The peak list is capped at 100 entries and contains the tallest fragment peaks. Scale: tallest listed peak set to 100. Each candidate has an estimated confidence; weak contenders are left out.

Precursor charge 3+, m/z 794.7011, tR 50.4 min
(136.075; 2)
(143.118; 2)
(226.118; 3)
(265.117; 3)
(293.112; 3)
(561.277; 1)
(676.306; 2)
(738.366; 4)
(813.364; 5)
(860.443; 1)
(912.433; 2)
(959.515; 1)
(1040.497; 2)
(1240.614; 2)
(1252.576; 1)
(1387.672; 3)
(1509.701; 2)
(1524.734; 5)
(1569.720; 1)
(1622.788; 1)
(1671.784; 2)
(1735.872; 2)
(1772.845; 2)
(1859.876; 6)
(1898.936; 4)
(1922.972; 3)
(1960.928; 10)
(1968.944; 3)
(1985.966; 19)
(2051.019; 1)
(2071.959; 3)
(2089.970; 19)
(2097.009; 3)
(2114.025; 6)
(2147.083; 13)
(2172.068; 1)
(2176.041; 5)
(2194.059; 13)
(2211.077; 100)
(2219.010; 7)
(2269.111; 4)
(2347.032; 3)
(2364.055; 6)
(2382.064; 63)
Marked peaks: imm Y (136.075) | a2 (265.117) | b2 (293.112) | y5 (561.277) | y6 (676.306) | y7 (813.364) | y8 (912.433) | y9 (1040.497) | y11 (1240.614) | y12 (1387.672) | y13 (1524.734) | b13 (1569.720) | y15 (1772.845) | y16 (1859.876) | y17 (1960.928) | y18-H2O (2071.959) | y18 (2089.970) | y19 (2219.010) | p (2382.064)
Sequence: YEETSTFHFTVQVHDMGTPR - high, 99%
Cleavages seen: 13 of 19 | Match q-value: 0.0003 | Protein match: FAT atypical cadherin 1 (FAT1, A0A3Q1M5W5) | Position in protein: 1837-1856 | Order not shown by the fragments: T6-F7, T10-V11, M16-R20

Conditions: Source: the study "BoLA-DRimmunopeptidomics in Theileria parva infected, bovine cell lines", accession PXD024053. Taxon: Bos taurus. The peptides under study were measured in the absence of a protease digestion step.